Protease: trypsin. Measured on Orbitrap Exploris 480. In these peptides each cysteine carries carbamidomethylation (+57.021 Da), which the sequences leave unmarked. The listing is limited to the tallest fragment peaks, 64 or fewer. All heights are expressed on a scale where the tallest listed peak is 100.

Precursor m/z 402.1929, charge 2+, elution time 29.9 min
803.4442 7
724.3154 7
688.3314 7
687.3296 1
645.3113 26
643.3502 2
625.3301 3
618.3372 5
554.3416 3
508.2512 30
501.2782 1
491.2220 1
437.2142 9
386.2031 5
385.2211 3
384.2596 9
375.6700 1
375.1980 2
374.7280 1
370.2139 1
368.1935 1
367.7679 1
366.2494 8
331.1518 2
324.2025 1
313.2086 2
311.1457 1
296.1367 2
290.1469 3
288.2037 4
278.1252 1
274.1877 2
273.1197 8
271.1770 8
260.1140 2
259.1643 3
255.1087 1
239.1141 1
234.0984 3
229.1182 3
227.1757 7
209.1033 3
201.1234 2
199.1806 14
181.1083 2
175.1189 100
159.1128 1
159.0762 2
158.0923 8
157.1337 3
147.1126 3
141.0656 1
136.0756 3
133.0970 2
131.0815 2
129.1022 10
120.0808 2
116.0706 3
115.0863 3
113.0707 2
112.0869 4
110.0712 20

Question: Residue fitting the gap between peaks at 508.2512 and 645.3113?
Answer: gap=137.0601; residue=histidine (H); residue mass=137.0589

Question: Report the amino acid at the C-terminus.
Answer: R, that is, arginine.

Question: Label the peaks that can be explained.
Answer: y1 at 175.1189 | y2 at 290.1469 | y3 at 437.2142 | y4 at 508.2512 | y5 at 645.3113 | b2 at 159.0762 | b3 at 296.1367 | y1-NH3 at 158.0923 | y2-NH3 at 273.1197 | y4-NH3 at 491.2220 | b2-H2O at 141.0656 | b3-H2O at 278.1252 | a2 at 131.0815 | int HA-CO at 181.1083 | int HA at 209.1033 | int TH at 239.1141 | immonium H at 110.0712 | immonium R-NH3 at 112.0869 | immonium F at 120.0808

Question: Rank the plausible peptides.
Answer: GTHAFDR [secure, 98%]

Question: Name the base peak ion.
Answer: The annotation at m/z 175.1189 is y1, which stands for the last residue (R), charge 1+.

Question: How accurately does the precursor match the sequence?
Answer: m/z calculated: 402.1934. Resulting error: -1.2 ppm.

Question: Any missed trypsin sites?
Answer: There are none.

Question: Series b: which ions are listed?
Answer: b2 and b3.